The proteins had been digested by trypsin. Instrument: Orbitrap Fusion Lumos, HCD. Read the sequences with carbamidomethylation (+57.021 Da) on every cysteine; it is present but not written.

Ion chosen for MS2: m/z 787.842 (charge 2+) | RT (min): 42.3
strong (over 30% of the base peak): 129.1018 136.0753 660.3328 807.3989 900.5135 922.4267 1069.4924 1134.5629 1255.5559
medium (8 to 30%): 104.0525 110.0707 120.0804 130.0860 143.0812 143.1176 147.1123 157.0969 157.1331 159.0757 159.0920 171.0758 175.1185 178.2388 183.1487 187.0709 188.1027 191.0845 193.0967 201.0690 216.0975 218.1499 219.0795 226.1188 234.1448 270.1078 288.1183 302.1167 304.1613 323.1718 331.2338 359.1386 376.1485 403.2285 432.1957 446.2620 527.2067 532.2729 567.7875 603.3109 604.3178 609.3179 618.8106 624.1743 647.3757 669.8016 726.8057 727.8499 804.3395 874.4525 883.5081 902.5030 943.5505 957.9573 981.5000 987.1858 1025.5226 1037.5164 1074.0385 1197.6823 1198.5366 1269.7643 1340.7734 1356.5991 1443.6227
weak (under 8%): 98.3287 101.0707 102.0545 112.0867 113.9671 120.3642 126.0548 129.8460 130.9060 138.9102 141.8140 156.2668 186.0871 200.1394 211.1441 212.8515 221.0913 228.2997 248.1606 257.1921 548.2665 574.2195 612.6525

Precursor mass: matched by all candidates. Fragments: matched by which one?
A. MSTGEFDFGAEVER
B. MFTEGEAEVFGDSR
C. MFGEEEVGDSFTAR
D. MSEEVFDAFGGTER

A
Count the b and y ions that match: 13 for A, 2 for B, 2 for C and 5 for D.

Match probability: 0.99
Peak identities:
* 175.1185 = y1
* 304.1613 = y2
* 403.2285 = y3
* 532.2729 = y4
* 603.3109 = y5
* 660.3328 = y6
* 807.3989 = y7
* 922.4267 = y8
* 1069.4924 = y9
* 1198.5366 = y10
* 1255.5559 = y11
* 1356.5991 = y12
* 219.0795 = b2
* 669.8016 = y12-H2O^2
* 201.0690 = b2-H2O
* 302.1167 = b3-H2O
* 359.1386 = b4-H2O
* 191.0845 = a2
* 270.1078 = int. TGE-H2O
* 288.1183 = int. TGE
* 102.0545 = Imm-E
* 104.0525 = Imm-M
* 112.0867 = Imm-R-NH3
* 120.0804 = Imm-F